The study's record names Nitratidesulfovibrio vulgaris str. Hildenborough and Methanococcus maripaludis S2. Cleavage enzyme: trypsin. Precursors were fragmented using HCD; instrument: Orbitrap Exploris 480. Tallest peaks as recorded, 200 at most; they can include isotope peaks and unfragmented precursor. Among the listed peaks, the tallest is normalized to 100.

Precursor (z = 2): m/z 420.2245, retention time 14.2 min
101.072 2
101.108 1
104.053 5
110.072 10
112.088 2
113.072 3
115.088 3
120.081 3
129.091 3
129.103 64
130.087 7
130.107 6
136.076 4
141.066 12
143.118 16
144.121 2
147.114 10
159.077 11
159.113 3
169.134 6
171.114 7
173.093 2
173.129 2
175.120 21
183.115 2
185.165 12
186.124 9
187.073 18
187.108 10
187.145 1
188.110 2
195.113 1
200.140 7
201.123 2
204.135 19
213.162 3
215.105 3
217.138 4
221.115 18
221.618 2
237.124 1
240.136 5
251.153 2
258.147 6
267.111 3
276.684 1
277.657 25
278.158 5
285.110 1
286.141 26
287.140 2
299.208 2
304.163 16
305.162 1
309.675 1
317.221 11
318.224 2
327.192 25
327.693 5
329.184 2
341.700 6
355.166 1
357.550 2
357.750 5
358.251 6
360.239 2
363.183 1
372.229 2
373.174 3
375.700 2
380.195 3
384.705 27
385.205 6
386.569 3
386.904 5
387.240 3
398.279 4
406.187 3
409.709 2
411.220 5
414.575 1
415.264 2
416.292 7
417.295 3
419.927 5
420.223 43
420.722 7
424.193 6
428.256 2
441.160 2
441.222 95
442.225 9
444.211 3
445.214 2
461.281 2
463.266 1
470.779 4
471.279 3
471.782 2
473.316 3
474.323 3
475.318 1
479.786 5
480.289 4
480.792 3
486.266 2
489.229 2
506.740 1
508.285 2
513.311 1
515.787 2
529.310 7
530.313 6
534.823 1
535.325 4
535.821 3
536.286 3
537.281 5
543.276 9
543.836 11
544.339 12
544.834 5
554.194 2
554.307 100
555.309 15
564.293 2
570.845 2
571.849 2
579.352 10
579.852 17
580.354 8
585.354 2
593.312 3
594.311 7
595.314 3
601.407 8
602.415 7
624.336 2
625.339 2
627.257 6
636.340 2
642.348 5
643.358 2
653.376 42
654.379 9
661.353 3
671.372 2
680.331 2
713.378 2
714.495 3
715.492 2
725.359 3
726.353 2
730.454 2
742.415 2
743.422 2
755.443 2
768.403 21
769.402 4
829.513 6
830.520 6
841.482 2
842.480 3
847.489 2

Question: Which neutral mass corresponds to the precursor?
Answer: 838.434 Da. Working: subtract the proton mass 1.00728 from the m/z, then multiply by 2.

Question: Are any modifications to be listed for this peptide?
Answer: None to report.

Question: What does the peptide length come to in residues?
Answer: Length: 7 residues.

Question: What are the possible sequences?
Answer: ADVLHER (99%)

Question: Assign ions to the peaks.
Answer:
110.072 → imm H
112.088 → imm R-NH3
159.077 → a2
175.120 → y1
185.165 → int VL-CO
187.073 → b2
187.108 → int DV-CO
188.110 → int DV-CO isotope
213.162 → int VL
215.105 → int DV
251.153 → int LH
258.147 → a3
267.111 → int HE
277.657 → y4²⁺
278.158 → y4²⁺ isotope
286.141 → b3
287.140 → y2-NH3
304.163 → y2
327.192 → y5²⁺
327.693 → y5²⁺ isotope
375.700 → y6-H2O²⁺
380.195 → int LHE
384.705 → y6²⁺
385.205 → y6²⁺ isotope
411.220 → precursor-H2O²⁺
420.223 → precursor²⁺
420.722 → precursor²⁺ isotope
424.193 → y3-NH3
441.222 → y3
442.225 → y3 isotope
536.286 → b5
537.281 → y4-NH3
554.307 → y4
555.309 → y4 isotope
653.376 → y5
654.379 → y5 isotope
768.403 → y6
769.402 → y6 isotope

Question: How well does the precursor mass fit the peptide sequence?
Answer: +5.6 ppm, based on a calculated m/z of 420.2221.

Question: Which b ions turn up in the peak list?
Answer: b2, b3 and b5.

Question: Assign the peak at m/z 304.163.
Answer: m/z 304.163: y2, the last 2 residues (ER), charge 1+.